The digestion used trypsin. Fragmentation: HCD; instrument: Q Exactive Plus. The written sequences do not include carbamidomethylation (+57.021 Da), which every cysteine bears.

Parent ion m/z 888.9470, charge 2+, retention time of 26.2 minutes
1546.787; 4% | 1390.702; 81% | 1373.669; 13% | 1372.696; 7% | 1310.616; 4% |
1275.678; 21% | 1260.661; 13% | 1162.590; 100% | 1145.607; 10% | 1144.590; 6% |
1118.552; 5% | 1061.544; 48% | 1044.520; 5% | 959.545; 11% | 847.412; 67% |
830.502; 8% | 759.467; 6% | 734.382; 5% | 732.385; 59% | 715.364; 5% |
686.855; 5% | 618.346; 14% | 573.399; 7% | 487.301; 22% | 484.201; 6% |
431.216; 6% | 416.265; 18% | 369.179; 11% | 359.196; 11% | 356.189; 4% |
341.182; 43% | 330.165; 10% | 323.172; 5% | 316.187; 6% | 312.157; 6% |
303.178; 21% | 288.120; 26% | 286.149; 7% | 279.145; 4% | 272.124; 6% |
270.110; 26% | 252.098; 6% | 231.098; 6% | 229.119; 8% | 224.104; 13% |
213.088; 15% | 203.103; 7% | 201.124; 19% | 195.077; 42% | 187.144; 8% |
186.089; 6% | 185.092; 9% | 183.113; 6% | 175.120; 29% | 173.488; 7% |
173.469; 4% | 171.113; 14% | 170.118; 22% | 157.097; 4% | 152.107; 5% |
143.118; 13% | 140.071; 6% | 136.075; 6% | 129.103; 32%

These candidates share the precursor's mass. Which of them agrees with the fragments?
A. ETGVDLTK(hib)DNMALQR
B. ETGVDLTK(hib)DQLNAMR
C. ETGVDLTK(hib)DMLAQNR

A. Matched b and y ions: 14 for A, 10 for B and 10 for C.

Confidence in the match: very likely, 90%
Matched peaks:
129.103 int. GV-CO
157.097 int. GV
175.120 y1
201.124 int. DL-CO
203.103 a2
213.088 b2-H2O
229.119 int. DL
231.098 b2
270.110 b3-H2O
272.124 int. GVD
286.149 y2-NH3
288.120 b3
303.178 y2
316.187 int. TK(hib)
330.165 int. K(hib)D
369.179 b4-H2O
416.265 y3
431.216 int. TK(hib)D
484.201 b5-H2O
487.301 y4
618.346 y5
686.855 y11-H2O++
715.364 y6-NH3
732.385 y6
847.412 y7
1044.520 y8-NH3
1061.544 y8
1144.590 y9-H2O
1162.590 y9
1275.678 y10
1372.696 y11-H2O
1373.669 y11-NH3
1390.702 y11
1546.787 y13